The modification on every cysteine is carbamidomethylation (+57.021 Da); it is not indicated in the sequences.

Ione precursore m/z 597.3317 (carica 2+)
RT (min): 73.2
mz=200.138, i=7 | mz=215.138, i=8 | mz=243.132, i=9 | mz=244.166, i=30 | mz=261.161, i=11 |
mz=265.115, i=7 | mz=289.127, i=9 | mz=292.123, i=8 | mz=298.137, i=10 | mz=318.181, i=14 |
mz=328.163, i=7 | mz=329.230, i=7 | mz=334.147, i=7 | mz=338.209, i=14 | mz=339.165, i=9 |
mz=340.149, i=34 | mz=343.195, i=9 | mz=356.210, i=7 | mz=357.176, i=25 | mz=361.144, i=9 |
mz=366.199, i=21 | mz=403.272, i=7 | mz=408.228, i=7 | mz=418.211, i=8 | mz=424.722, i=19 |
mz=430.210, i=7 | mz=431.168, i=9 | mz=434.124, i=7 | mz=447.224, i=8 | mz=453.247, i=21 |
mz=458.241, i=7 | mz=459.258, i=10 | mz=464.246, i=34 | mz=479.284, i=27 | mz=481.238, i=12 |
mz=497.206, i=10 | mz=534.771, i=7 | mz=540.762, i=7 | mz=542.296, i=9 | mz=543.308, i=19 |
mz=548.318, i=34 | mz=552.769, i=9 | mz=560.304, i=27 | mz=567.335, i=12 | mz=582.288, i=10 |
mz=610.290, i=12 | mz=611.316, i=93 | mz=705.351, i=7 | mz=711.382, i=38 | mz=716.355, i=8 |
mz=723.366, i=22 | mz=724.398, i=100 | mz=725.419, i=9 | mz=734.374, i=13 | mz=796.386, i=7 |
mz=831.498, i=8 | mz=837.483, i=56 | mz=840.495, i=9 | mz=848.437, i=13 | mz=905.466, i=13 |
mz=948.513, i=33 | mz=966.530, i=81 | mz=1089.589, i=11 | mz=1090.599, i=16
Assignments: a2 200.138 | int IE-CO 215.138 | int IE 243.132 | y2 244.166 | int LF 261.161 | int LFG 318.181 | b3-H2O 339.165 | b3-NH3 340.149 | b3 357.176 | y4-NH3 447.224 | y4 464.246 | y5 611.316 | y6 724.398 | y7 837.483 | y8-H2O 948.513 | y8 966.530
Suggested sequence: NIEILFGYPK, confident, 99%
Formula: C58H88N12O15
Calculated mass: 1192.6492 Da
Intensity explained: 49%
Bonds covered: 6 of 9
Source protein: Complement factor H-like isoform X1 (LOC109046645, A0A9Q9VNF0)
Protein positions: 392-401

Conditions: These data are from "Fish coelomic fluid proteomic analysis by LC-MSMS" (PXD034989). The digestion used trypsin. MS/MS acquired on timsTOF Pro.